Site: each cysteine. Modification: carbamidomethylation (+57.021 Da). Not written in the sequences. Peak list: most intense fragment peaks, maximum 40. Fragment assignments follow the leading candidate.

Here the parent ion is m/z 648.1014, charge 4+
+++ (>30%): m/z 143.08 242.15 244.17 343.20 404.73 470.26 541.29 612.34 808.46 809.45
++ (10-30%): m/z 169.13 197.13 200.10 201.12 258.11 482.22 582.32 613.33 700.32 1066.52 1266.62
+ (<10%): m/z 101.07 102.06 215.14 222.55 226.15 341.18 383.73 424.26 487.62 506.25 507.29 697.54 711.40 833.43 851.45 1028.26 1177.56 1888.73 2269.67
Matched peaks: 244.17 [y2+] | 470.26 [y4+] | 541.29 [y5+] | 612.34 [y6+] | 711.40 [y7+] | 808.46 [y8+] | 404.73 [y8++] | 1066.52 [y10+] | 143.08 [b2+] | 242.15 [b3+] | 343.20 [b4+] | 582.32 [b7+] | 226.15 [y2-H2O+] | 1177.56 [y11-NH3+] | 169.13 [internal PV-CO] | 197.13 [internal PV] | 200.10 [internal AQ] | 201.12 [internal VT] | 215.14 [internal TL] | 258.11 [internal QE] | 424.26 [internal PAAIA] | 101.07 [Imm-Q] | 102.06 [Imm-E]
First choice: AAVTPAAIAAATTTLAQEEPVAAPEPK 90%
Precursor mass error: +2.6 ppm | Bond coverage: 11 of 26 | From protein: Serine/arginine repetitive matrix protein 1 (SRRM1, Q8IYB3) | Species: Homo sapiens | Residues whose order the peaks leave open: P5-A7, I8-Q17, P24-E25, P26-K27

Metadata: The specimen is from Homo sapiens. The sample: material: colorectal tissue, microdissected cells (FFPE); clinical group: adenoma. The data were collected using HCD fragmentation.